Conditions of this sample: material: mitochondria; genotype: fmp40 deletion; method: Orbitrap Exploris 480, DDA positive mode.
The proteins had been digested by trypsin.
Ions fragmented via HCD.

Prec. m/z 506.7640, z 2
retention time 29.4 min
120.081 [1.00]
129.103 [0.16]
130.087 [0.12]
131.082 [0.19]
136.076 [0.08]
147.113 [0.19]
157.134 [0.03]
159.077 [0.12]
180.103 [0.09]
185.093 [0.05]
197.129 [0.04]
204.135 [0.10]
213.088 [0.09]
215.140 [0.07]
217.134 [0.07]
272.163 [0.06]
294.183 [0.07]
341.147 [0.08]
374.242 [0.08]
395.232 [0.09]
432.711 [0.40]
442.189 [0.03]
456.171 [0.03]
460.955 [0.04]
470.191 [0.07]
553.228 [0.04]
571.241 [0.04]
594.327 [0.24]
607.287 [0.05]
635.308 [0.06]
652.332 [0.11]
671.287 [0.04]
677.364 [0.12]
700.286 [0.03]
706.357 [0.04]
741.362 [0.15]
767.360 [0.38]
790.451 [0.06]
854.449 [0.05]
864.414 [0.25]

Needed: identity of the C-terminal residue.
Lysine [K].

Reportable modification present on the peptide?
Yes: oxidation on M4.

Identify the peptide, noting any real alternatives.
SALM(+15.99)GYGLGK, probability 99%

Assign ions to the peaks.
129.10 y(1)-H2O+
130.09 y(1)-NH3+
131.08 a(2)+
136.08 Imm-Y
147.11 y(1)+
159.08 b(2)+
204.14 y(2)+
272.16 b(3)+
374.24 y(4)+
594.33 y(6)+
677.36 y(7)-CH4SO+
741.36 y(7)+
790.45 y(8)-CH4SO+
854.45 y(8)+

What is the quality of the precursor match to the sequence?
The computed m/z is 506.7602; the error is therefore +7.4 ppm.

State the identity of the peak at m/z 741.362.
m/z 741.362 is y(7)+: the last 7 residues (MGYGLGK), charge 1+.